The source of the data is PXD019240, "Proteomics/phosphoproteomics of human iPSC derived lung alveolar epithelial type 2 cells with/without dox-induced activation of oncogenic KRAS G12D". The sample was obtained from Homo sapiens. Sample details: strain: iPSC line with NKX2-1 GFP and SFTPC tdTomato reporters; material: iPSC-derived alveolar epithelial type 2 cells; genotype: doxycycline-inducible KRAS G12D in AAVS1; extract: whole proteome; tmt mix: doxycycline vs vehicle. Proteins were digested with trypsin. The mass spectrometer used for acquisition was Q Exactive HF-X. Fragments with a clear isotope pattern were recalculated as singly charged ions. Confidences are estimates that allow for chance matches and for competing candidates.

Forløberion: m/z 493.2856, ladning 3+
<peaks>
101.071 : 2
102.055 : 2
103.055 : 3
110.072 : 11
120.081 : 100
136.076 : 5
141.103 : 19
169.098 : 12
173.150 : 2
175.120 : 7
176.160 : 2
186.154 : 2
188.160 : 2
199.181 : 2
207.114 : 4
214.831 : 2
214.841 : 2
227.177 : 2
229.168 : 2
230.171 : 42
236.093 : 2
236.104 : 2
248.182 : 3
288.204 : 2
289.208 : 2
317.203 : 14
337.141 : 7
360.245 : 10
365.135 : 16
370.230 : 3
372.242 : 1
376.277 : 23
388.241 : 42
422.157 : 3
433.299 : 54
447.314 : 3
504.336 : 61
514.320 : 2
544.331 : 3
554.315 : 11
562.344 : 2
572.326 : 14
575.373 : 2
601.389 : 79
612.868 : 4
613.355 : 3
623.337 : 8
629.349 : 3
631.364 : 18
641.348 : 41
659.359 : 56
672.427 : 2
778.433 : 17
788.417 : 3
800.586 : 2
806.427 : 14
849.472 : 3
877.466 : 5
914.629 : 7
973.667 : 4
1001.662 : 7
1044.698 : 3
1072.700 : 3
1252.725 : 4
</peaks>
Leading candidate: (+229.16)-SAPSSFAPAGK(+229.16), very high
PTMs: a TMT 6/10/11-plex tag on the N-terminus and a TMT 6/10/11-plex tag on K11 | Formula: C61[13C]8H110N14[15N]2O19 | Theoretical neutral mass: 1476.8342 Da | Cleavages seen: 9 of 10 | Neutral mass: 1476.835 Da | Stretches of unproven order: P3-S4
Peak labels: 120.081 -> immonium F; 141.103 -> AP-28 internal; 169.098 -> AP internal; 230.171 -> whole tag; 289.208 -> a1; 317.203 -> b1; 360.245 -> a2; 370.230 -> b2-18; 376.277 -> y1; 388.241 -> b2; 433.299 -> y2; 504.336 -> y3; 544.331 -> a4; 554.315 -> b4-18; 572.326 -> b4; 601.389 -> y4; 631.364 -> a5; 641.348 -> b5-18; 659.359 -> b5; 672.427 -> y5; 778.433 -> a6; 788.417 -> b6-18; 806.427 -> b6; 849.472 -> a7; 877.466 -> b7